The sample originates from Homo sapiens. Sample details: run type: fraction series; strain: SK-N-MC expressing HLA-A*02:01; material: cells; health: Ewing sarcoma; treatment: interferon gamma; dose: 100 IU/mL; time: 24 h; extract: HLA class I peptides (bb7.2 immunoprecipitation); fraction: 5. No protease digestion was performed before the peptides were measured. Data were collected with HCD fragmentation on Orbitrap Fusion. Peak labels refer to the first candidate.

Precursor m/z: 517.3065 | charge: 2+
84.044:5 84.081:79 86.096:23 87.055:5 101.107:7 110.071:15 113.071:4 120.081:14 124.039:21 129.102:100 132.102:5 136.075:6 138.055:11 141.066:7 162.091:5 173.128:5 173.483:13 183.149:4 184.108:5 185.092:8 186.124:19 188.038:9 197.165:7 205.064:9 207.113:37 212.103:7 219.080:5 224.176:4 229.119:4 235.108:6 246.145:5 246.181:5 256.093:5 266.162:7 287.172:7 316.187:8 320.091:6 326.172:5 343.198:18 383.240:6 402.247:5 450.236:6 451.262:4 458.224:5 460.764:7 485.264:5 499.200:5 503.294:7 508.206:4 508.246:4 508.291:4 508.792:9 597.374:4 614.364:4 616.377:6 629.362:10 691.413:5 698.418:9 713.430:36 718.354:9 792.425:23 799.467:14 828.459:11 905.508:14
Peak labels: 84.081 (K-NH3 immonium), 792.425 (y7+), 86.096 (L/I immonium), 343.198 (y3+), 905.508 (y8+), 629.362 (y6+), 508.792 (precursor-NH3++), 101.107 (a1+), 136.075 (Y immonium), 326.172 (y3-NH3+), 87.055 (N immonium), 691.413 (b6+), 246.145 (y2+), 132.102 (y1+), 224.176 (b2-H2O+), 229.119 (y2-NH3+)
Hits:
* KLYTGKPNL 99%
Modifications: none | Elemental formula: C48H80N12O13 | Error: +1.6 ppm | Intensity explained: 30% | Cleavages seen: 6 of 8 | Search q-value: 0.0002 | From protein: Ergosterol biosynthetic protein 28 homolog (ERG28, Q9UKR5) | Residues: 36-44 | Precursor neutral mass: 1032.598 Da | Residues whose order the peaks leave open: T4-K6
Apparently also in the isolation window: GM[+15.9949]DPITRQV, charge 2, m/z 516.76; its peaks: 205.064 (b2+), 320.091 (b3+), 402.247 (y3+), 503.294 (y4+), 616.377 (y5+), 713.430 (y6+), 828.459 (y7+)